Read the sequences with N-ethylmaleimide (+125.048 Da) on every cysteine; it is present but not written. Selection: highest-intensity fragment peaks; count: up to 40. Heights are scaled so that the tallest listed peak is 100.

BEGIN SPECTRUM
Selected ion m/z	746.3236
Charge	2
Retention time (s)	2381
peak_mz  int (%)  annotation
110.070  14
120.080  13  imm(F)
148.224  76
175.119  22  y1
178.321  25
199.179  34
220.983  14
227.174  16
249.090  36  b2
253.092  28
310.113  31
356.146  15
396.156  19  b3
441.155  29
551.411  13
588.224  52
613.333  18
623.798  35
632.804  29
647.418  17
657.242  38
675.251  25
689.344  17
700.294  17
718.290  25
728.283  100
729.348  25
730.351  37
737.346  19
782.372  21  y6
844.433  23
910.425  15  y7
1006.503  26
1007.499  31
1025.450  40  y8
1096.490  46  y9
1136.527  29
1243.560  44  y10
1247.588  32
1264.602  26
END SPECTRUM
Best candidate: M(+15.99)TFADQTEVYDR - very strong, 99%
Molecular formula: C63H94N16O24S | Theoretical neutral mass: 1490.6348 Da | Error: -1.4 ppm | Intensity explained: 22% | Bonds covered: 6 of 11 | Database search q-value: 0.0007 | Precursor neutral mass: 1490.633 Da | Residues the ladder does not order: M1-T2, T7-D11

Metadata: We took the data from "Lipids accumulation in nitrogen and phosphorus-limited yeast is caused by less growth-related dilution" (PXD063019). The study covers Yarrowia lipolytica and Rhodotorula toruloides. Conditions of this sample: strain: IFO0880; material: cells; method: label-free data-dependent acquisition, Orbitrap Fusion Lumos. Protease: trypsin. The fragments were produced by HCD.